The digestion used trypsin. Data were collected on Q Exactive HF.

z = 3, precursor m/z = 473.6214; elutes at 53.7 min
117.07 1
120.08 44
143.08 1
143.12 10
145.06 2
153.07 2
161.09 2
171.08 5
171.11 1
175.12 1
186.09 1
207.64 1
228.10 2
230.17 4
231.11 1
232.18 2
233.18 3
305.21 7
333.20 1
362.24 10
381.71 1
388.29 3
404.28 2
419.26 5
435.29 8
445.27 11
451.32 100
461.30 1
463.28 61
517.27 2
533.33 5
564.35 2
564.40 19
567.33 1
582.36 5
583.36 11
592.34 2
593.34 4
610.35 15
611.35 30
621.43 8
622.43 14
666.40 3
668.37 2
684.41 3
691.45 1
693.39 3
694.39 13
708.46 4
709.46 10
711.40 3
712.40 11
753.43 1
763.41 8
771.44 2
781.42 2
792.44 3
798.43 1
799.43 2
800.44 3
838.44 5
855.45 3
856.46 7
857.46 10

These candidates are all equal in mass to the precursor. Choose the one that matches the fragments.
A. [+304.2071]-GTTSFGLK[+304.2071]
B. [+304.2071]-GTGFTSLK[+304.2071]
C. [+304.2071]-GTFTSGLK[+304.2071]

Candidate C: [+304.2071]-GTFTSGLK[+304.2071].

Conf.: high
Peak annotations: 117.07 (internal SG-CO), 120.08 (immonium F), 143.12 (internal GL-CO), 145.06 (internal SG), 171.11 (internal GL), 305.21 (cleaved tag), 362.24 (b1), 435.29 (a2), 445.27 (b2-H2O), 451.32 (y1), 463.28 (b2), 564.40 (y2), 582.36 (a3), 592.34 (b3-H2O), 610.35 (b3), 621.43 (y3), 693.39 (b4-H2O), 708.46 (y4), 711.40 (b4), 798.43 (b5), 855.45 (b6)